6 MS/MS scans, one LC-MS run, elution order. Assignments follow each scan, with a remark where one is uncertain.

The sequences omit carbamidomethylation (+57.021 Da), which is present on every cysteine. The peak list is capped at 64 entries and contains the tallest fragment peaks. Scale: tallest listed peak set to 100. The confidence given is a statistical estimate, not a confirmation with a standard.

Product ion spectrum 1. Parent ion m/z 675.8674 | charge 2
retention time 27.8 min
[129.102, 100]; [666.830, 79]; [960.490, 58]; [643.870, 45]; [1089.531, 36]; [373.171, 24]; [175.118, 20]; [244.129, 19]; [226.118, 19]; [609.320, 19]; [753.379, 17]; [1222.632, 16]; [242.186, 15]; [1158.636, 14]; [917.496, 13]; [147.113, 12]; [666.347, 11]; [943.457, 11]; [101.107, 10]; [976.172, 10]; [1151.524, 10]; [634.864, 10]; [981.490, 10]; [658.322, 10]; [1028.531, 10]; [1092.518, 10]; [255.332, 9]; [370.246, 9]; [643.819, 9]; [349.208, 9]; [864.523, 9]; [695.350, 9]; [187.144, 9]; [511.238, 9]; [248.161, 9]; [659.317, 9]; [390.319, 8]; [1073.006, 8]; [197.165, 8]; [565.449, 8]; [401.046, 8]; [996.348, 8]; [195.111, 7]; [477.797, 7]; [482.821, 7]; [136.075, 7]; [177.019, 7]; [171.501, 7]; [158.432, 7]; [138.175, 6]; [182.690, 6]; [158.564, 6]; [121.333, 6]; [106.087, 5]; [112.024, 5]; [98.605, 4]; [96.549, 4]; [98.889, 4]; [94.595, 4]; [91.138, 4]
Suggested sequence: KLQDLSGLM(ox)TTK
Estimated probability: 99%
Share of listed intensity explained: 35%
Ion assignments: a1 at 101.11; y1-H2O at 129.10; y1 at 147.11; b2 at 242.19; y2 at 248.16; y3 at 349.21; b3 at 370.25; p-CH4SO++ at 643.87; y6 at 666.35; y7 at 753.38; y9-CH4SO at 917.50; y9 at 981.49; y10-NH3 at 1092.52; y11-CH4SO at 1158.64; y11 at 1222.63

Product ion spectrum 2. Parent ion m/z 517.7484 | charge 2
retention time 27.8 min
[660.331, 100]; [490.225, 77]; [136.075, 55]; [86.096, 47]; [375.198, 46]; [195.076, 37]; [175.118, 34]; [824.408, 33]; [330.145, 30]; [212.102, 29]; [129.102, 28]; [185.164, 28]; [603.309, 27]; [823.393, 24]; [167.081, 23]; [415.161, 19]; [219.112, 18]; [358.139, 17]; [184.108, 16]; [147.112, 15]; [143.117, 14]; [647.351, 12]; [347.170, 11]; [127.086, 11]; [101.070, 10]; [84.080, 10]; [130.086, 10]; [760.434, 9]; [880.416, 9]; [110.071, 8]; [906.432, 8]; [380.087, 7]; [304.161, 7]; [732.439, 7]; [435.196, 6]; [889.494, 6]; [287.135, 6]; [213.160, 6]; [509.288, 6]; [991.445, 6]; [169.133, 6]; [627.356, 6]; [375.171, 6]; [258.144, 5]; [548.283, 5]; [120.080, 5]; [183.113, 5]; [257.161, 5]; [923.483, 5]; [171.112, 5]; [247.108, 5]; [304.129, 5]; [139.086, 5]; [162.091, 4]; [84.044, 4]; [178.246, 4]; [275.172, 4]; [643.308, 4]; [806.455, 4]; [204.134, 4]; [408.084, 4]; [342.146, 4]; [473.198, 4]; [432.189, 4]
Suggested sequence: (+26)-QGYGIDAER
Estimated probability: 85%
Share of listed intensity explained: 63% | Protein's organism: Prevotella intermedia
Ion assignments: imm E-H2O at 84.04; imm L/I at 86.10; imm Q at 101.07; a1 at 127.09; imm Y at 136.08; internal GI-CO at 143.12; internal GI at 171.11; y1 at 175.12; a2 at 184.11; b2-NH3 at 195.08; b2 at 212.10; y2-NH3 at 287.14; y2 at 304.16; a3 at 347.17; b3-NH3 at 358.14; y3 at 375.20; b4-NH3 at 415.16; b4 at 432.19; y4-NH3 at 473.20; y4 at 490.23; y5 at 603.31; y6-NH3 at 643.31; y6 at 660.33; y7 at 823.39; y8 at 880.42

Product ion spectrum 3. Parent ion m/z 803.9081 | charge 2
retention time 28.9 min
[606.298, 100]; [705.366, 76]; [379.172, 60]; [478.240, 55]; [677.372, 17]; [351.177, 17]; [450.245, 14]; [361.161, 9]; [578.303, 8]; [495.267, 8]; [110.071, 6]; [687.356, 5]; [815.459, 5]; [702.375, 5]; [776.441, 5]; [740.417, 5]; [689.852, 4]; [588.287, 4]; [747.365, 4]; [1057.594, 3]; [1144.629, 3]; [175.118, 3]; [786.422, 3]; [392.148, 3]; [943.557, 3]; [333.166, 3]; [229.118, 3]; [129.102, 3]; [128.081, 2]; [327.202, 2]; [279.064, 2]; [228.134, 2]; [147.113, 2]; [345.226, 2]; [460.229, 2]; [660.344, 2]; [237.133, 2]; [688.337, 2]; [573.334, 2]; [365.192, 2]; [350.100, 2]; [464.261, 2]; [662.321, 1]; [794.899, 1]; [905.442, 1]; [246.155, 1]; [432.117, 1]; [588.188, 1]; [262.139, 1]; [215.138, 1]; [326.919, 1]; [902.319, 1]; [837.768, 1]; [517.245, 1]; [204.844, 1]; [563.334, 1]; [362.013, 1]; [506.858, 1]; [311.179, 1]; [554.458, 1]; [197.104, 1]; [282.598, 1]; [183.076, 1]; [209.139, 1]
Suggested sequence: IDM(diox)ASNKIEVEVAR
Estimated probability: 40%
Ion assignments: y1 at 175.12; b2 at 229.12; y2 at 246.16; y3 at 345.23; b3 at 392.15; y5 at 573.33; y12++ at 689.85; y6 at 702.38; y13++ at 747.37; p-H2O++ at 794.90; y7 at 815.46; b8 at 905.44; y8 at 943.56; y9 at 1057.59; y10 at 1144.63

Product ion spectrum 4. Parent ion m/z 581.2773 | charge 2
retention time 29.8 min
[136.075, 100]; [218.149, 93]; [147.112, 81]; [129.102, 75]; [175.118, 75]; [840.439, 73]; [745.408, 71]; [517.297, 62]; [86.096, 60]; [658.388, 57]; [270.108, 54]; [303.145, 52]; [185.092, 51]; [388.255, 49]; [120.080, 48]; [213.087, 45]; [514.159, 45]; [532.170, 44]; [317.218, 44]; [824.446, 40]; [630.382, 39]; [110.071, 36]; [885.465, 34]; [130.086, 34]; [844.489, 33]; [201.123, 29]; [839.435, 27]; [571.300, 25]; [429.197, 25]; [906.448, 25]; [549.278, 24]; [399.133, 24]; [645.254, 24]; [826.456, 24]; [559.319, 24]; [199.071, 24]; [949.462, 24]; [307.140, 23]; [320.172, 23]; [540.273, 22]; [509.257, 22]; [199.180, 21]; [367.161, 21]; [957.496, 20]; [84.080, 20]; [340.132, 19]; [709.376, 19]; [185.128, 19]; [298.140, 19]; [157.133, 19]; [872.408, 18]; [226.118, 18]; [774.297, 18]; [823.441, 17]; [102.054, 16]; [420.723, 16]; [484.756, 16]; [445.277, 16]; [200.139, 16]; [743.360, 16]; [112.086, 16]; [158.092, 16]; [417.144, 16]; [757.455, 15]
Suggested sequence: (+26)-EGGM(ox)DIEAVAK
Estimated probability: 90%
Share of listed intensity explained: 51% | Protein's organism: Prevotella intermedia
Ion assignments: imm K-NH3 at 84.08; imm L/I at 86.10; imm E at 102.05; y1-H2O at 129.10; y1-NH3 at 130.09; y1 at 147.11; a2 at 185.09; y2-H2O at 200.14; y2-NH3 at 201.12; b2 at 213.09; y2 at 218.15; b3 at 270.11; y3 at 317.22; y4 at 388.26; b4-H2O at 399.13; b4 at 417.14; internal DIEA at 429.20; b5-H2O at 514.16; y5 at 517.30; b5 at 532.17; p-CH4SO++ at 549.28; y6 at 630.38; b6 at 645.25; y7 at 745.41; b7 at 774.30; y9-CH4SO at 885.47; y9 at 949.46

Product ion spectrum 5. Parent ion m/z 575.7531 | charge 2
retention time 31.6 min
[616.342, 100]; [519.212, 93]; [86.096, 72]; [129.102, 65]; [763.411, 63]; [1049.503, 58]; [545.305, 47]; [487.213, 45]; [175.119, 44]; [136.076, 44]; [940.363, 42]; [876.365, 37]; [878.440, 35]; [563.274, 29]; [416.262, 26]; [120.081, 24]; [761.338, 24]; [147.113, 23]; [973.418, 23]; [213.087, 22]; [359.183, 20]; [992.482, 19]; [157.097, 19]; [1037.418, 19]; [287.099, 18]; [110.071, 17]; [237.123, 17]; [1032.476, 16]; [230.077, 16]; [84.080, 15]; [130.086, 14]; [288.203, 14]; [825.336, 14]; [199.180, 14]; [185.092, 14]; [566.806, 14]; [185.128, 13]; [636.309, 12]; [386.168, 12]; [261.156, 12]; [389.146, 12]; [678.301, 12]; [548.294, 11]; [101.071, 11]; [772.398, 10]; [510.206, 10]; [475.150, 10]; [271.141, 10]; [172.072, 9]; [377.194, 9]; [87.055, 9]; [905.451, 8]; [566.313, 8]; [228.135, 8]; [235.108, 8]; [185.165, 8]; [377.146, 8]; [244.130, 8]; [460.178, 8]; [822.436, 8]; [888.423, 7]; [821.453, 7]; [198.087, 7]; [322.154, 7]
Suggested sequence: IPDM(ox)DWW(ox)R
Estimated probability: 70%
Ion assignments: imm L/I at 86.10; y1 at 175.12; y2-H2O at 359.18; y2 at 377.19; internal PDM(ox)D at 475.15; y7-CH4SO++ at 487.21; y7-H2O++ at 510.21; y7++ at 519.21; y3 at 563.27; y4 at 678.30; y5-CH4SO at 761.34; y5 at 825.34; y6-CH4SO at 876.37; y6 at 940.36; y7-CH4SO at 973.42; y7 at 1037.42

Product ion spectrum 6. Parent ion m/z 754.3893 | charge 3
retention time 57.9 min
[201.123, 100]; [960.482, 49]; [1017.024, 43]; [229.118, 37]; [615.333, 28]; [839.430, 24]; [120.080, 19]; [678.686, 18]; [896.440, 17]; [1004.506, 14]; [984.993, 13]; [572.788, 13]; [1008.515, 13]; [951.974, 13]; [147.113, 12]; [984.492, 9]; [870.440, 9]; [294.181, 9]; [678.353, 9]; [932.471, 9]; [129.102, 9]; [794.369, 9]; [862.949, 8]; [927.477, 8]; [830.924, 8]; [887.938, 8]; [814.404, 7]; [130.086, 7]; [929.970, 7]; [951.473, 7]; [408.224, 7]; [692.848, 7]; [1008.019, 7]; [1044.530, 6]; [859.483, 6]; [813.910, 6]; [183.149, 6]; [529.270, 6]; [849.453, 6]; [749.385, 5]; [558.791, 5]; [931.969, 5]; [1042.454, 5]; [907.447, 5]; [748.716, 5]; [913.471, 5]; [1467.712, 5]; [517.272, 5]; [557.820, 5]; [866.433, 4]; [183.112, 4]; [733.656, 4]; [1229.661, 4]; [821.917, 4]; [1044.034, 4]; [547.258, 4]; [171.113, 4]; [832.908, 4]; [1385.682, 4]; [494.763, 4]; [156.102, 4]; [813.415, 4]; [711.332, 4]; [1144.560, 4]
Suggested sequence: unknown

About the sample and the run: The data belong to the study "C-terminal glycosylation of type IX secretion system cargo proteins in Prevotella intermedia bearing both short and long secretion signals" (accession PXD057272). Sample: Prevotella intermedia ATCC 25611 = DSM 20706. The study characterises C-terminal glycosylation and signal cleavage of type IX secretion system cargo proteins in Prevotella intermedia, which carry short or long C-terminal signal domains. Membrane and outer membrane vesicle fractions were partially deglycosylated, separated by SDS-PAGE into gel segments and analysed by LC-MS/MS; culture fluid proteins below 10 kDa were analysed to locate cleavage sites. Proteins were cut into peptides with trypsin. Measurements were performed with Orbitrap Fusion Lumos as the instrument.